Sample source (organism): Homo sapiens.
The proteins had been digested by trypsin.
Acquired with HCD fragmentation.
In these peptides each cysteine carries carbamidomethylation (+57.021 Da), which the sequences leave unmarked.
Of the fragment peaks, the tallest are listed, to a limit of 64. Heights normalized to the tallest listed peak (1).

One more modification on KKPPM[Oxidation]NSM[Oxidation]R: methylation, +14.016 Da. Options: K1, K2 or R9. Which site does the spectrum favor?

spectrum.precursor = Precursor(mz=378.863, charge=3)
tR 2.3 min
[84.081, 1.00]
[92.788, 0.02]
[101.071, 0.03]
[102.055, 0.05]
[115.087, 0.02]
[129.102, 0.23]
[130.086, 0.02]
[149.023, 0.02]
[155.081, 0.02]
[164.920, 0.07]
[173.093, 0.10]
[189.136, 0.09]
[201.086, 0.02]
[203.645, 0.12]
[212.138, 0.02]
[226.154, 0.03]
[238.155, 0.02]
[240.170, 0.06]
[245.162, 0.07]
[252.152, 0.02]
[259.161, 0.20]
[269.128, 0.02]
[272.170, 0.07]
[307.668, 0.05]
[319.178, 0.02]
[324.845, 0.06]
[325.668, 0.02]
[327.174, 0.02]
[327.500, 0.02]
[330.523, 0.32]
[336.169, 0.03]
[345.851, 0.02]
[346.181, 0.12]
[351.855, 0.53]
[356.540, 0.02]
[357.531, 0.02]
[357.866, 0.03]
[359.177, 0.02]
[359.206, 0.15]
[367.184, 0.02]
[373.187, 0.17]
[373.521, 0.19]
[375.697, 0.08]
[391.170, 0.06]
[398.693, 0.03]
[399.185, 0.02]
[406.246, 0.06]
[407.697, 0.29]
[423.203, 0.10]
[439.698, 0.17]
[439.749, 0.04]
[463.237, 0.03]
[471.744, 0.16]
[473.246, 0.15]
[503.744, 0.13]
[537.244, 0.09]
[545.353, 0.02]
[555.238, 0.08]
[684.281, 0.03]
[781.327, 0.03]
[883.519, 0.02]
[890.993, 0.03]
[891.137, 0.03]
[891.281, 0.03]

Take b2++ at 129.102, y3 at 423.203 and y7++ at 439.698: this evidence fits R9 and not K2. Take b2++ at 129.102, y7++ at 439.698 and y8++ at 503.744: this evidence fits R9 and not K1. The location is R9: KKPPM[Oxidation]NSM[Oxidation]R[Methyl].

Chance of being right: 0.99
Fragment ions:
y1 +R[Methyl] 189.136
y2 +M[Oxidation] 336.169
y3 +S 423.203
y4 +N 537.244
y4++ 269.128
y5 +M[Oxidation] 684.281
y6 +P 781.327
y6++ 391.170
y7++ +P 439.698
y8++ +K 503.744
b2++ +KK 129.102
b4++ +PP 226.154
y2-CH4SO 272.170
y3-CH4SO 359.206
y4-CH4SO 473.246
y7-CH4SO++ 407.697
y8-CH4SO++ 471.744
b2-NH3 240.170
precursor-CH4SO+++ 357.531
precursor-NH3+++ 373.187
immonium K-NH3 84.081
precursor-CH4SO+++ 13C 357.866
precursor-NH3+++ 13C 373.521